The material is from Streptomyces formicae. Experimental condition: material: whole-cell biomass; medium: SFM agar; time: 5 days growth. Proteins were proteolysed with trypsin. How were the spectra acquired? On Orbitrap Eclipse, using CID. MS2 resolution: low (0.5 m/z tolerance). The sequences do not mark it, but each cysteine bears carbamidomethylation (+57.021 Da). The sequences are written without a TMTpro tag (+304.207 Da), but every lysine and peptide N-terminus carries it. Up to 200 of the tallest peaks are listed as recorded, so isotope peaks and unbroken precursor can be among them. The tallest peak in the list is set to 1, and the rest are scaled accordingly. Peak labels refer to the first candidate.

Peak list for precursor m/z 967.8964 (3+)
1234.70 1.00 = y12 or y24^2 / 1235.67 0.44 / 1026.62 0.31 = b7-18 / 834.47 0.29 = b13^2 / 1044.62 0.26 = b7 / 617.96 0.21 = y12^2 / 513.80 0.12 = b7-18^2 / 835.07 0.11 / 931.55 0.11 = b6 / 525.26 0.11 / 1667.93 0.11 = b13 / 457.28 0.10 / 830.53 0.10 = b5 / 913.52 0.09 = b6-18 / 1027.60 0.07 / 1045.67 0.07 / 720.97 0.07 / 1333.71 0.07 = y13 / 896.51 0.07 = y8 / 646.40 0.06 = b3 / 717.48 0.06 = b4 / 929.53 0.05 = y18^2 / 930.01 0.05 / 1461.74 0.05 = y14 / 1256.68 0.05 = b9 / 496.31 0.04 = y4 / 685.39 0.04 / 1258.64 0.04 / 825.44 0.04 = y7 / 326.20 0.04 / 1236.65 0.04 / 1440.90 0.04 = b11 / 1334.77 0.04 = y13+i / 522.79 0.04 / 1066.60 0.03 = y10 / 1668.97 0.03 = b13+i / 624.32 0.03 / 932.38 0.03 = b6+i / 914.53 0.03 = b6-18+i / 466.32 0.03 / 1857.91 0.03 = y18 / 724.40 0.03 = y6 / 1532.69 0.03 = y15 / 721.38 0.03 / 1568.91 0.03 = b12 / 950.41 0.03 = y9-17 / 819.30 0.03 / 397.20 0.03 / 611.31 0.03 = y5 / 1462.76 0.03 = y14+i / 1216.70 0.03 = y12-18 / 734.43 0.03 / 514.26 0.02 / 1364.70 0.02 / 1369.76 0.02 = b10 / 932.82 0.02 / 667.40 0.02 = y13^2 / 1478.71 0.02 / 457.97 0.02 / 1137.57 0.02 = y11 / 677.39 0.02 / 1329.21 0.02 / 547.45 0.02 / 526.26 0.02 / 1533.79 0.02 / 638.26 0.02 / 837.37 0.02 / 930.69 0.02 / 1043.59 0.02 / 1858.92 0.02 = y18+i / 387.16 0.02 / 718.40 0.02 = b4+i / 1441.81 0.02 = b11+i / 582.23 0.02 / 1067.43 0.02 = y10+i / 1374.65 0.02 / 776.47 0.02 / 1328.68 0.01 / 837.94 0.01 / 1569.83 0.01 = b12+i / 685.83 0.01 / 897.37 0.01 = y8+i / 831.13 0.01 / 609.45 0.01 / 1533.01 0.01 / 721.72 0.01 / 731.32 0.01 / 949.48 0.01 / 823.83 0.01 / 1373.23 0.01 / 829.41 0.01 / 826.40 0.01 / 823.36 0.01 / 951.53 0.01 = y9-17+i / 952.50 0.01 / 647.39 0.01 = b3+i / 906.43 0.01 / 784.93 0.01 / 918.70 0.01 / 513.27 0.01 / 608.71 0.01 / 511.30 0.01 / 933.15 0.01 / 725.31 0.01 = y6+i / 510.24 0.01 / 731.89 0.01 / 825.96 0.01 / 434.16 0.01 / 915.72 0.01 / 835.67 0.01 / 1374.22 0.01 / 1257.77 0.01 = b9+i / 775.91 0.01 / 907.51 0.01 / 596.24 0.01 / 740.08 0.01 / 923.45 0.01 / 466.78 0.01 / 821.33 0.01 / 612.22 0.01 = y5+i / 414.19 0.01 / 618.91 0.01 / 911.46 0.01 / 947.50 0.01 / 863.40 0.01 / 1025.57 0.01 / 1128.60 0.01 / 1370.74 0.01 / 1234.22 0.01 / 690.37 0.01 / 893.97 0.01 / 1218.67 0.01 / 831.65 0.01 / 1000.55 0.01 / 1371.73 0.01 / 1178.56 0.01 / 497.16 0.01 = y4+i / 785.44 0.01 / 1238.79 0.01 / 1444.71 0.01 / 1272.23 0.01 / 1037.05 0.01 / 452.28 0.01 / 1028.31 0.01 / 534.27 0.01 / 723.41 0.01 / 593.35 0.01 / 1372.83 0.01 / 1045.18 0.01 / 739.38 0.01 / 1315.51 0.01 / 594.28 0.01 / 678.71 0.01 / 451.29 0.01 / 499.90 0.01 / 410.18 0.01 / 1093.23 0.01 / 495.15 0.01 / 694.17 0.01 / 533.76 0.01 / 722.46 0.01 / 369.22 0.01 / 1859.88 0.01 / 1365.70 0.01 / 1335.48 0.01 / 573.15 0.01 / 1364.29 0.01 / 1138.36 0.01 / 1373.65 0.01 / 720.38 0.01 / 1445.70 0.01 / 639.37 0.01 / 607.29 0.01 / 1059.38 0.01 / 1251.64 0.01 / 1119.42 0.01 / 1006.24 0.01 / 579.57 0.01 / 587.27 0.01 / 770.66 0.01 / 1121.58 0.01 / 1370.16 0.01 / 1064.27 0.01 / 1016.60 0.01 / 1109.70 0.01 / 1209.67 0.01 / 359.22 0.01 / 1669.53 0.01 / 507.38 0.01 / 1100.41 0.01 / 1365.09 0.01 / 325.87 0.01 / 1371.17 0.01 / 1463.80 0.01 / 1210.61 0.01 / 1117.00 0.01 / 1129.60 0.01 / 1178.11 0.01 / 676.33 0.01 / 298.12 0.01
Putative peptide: EIVALTLPDLAQVPAVAATLDHLAR 0.99
PTMs: only the fixed ones
Elemental formula: C125[13C]7H222N32[15N]2O38
Theoretical neutral mass: 2900.6660 Da
Cleavages seen: 17 of 24
Protein's organism: Streptomyces formicae
Neutral mass: 2900.667 Da